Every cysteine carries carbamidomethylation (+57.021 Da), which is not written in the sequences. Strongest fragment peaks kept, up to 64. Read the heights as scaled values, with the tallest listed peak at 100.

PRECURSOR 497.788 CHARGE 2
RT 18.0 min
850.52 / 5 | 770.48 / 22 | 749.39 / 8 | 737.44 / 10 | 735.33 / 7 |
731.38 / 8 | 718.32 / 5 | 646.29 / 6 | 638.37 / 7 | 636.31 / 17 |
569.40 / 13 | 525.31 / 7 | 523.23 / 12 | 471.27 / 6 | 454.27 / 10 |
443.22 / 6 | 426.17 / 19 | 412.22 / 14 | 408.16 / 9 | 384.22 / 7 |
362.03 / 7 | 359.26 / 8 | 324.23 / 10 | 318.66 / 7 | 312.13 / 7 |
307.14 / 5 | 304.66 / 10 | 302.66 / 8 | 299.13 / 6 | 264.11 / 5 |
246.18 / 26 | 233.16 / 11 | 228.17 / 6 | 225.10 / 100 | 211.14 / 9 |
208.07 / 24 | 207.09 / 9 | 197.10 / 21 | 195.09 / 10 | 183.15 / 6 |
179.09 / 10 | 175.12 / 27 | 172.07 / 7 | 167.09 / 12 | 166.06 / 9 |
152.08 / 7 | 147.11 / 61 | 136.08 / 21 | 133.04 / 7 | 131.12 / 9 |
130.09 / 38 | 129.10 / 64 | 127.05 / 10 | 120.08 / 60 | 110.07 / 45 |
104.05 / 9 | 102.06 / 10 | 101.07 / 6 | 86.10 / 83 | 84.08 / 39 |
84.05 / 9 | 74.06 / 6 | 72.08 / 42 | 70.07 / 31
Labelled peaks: 70.07: imm(P), 72.08: imm(V), 84.08: imm(K-NH3), 86.10: imm(L/I), 110.07: imm(H), 129.10: y1-H2O, 130.09: y1-NH3, 147.11: y1, 183.15: internal PL-CO, 197.10: a2, 207.09: b2-H2O, 211.14: internal PL, 225.10: b2, 228.17: y2-H2O, 246.18: y2, 299.13: internal SNP, 312.13: b3, 318.66: b6^2, 324.23: internal PLL, 359.26: y3, 408.16: b4-H2O, 412.22: internal SNPL, 426.17: b4, 454.27: y8^2, 523.23: b5, 569.40: y5, 636.31: b6, 731.38: b7-H2O, 749.39: b7, 770.48: y7
Call: SHSNPLLVK
Match probability: 99%
PTMs: none
Elemental formula: C44H75N13O13
Theoretical neutral mass: 993.5607 Da
Intensity explained: 67%
Bonds covered: 8 of 8
Source protein: Rab protein geranylgeranyltransferase component (EmuJ_000522400, A0A068Y0F8)
Taxon: Echinococcus multilocularis
Residues the ladder does not order: none

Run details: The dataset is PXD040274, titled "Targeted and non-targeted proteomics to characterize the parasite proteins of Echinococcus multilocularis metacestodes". Sample origin: Echinococcus multilocularis. The sample: material: metacestode vesicle tissue; method: nanoLC C18, Q Exactive, data-dependent label-free. Proteins were cut into peptides with trypsin. Fragmentation used: HCD.